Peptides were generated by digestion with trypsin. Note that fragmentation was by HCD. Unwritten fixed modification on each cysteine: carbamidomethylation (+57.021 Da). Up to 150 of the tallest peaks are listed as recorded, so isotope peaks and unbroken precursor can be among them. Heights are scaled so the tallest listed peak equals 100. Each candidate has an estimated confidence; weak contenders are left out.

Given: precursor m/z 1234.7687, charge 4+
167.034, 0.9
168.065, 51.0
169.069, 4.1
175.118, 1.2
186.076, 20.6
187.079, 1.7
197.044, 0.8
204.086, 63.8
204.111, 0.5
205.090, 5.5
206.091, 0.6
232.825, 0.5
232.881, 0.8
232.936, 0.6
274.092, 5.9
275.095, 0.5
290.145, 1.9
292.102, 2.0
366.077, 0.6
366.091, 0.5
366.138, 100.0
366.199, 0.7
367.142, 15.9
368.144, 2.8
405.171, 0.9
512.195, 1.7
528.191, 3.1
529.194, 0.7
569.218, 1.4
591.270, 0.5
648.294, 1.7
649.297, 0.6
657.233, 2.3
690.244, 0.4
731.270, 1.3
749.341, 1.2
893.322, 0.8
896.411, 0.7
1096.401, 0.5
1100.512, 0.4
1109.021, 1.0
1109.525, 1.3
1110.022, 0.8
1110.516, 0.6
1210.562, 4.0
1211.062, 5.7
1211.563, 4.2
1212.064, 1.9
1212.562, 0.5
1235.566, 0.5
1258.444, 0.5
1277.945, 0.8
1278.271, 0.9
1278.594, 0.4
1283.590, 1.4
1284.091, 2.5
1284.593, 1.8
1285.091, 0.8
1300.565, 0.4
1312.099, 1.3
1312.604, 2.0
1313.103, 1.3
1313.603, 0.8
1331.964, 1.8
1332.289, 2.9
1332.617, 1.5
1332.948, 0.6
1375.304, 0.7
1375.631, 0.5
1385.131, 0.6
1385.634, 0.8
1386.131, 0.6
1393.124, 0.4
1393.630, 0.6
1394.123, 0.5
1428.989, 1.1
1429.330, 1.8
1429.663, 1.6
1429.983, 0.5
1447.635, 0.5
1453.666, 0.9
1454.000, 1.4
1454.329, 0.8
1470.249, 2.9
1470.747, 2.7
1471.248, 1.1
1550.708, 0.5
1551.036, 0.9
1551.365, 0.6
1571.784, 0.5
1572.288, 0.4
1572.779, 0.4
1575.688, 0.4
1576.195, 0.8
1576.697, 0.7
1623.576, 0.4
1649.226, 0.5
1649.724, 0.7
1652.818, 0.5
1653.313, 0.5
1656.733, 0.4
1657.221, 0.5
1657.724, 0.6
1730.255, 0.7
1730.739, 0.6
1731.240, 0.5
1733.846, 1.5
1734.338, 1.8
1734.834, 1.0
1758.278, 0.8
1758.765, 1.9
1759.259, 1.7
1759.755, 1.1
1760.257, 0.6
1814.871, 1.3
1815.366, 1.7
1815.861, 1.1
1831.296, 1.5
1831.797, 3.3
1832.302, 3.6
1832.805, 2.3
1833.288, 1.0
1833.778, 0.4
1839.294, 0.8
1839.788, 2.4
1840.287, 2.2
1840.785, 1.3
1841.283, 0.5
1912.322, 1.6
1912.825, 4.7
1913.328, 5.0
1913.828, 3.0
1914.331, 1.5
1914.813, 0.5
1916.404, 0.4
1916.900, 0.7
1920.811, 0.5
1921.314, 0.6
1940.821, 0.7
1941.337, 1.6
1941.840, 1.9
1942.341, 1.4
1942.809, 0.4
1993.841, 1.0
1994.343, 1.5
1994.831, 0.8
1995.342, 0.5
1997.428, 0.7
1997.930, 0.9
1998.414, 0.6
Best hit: unassigned